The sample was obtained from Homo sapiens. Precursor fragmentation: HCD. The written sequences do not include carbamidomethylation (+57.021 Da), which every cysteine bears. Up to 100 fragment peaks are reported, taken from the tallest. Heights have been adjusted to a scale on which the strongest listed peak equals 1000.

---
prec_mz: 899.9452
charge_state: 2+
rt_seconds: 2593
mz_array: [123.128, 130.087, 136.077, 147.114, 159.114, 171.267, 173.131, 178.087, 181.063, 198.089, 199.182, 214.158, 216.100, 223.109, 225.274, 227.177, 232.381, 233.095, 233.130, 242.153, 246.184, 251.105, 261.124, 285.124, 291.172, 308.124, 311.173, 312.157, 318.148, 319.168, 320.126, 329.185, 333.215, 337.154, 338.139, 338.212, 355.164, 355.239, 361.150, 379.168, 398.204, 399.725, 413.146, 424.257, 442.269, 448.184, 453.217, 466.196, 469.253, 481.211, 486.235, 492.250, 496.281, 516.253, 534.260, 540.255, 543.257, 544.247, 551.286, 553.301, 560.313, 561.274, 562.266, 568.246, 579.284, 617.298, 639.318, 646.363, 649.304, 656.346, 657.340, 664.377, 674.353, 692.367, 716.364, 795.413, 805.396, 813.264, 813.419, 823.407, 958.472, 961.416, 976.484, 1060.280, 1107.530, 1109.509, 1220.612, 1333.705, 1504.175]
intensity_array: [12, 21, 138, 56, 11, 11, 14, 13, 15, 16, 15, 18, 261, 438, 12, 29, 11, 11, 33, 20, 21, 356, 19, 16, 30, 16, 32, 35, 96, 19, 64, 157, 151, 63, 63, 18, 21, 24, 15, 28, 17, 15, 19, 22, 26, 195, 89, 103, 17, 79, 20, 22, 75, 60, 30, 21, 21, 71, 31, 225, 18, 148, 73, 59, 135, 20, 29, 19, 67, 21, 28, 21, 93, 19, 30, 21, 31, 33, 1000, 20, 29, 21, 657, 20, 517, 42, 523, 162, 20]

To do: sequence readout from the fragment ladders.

The precursor has m/z 899.9452 and charge 2+, which gives a neutral mass of 1797.876 Da.

Reading the y ions from the C-terminus, with water plus a proton (19.018) as the start:
y1 147.114: +128.096 = K
y2 246.184: +99.070 = V
y3 333.215: +87.031 = S
y4 496.281: +163.066 = Y
y5 553.301: +57.020 = G
y6 716.364: +163.063 = Y
y7 813.419: +97.055 = P
y8 976.484: +163.065 = Y
y9 1107.530: +131.046 = M
y10 1220.612: +113.082 = L/I
y11 1333.705: +113.093 = L/I
Interval from the last y ion to the full peptide (MH+): 465.18 = a gap, not read here

b ladder, read from the N-terminal end, beginning with a proton (1.007):
b2 251.105: +250.098 = maybe S + Y; order not shown
b3 338.139: +87.034 = S
b4 466.196: +128.057 = Q
b5 579.284: +113.088 = L/I
b6 692.367: +113.083 = L/I
b7 823.407: +131.040 = M

That gives {250.098}SQLLMYPYGYSVK; these steps do not settle the rest. L = Leu or Ile.

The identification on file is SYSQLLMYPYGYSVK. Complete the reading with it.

SY accounts for the 250.098 gap (calc. 250.095).
The peptide's calculated mass is 1797.865 Da.

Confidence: near certain, 99%
Matched peaks:
813.419,y7
976.484,y8
1220.612,y10
1107.530,y9
223.109,a2
251.105,b2
216.100,internal SQ
553.301,y5
448.184,b4-18
1333.705,y11
329.185,internal SQL
333.215,y3
561.274,b5-18
136.077,Y immonium
579.284,b5
466.196,b4
318.148,internal PYG
674.353,b6-18
481.211,internal YPYG
496.281,y4
320.126,b3-18
338.139,b3
568.246,internal PYGYS
147.114,y1
233.130,internal YP-28
311.173,internal SQL-18
805.396,b7-18
551.286,a5
716.364,y6
227.177,internal LL
958.472,y8-18
442.269,internal SQLL
355.239,internal QLL
492.250,internal YSQL
246.184,y2
130.087,y1-17
795.413,y7-18
823.407,b7
242.153,internal QL
261.124,internal YP
692.367,b6
214.158,internal QL-28
398.204,y7-18^2
198.089,internal SQ-18
308.124,internal GYS
199.182,internal LL-28
233.095,b2-18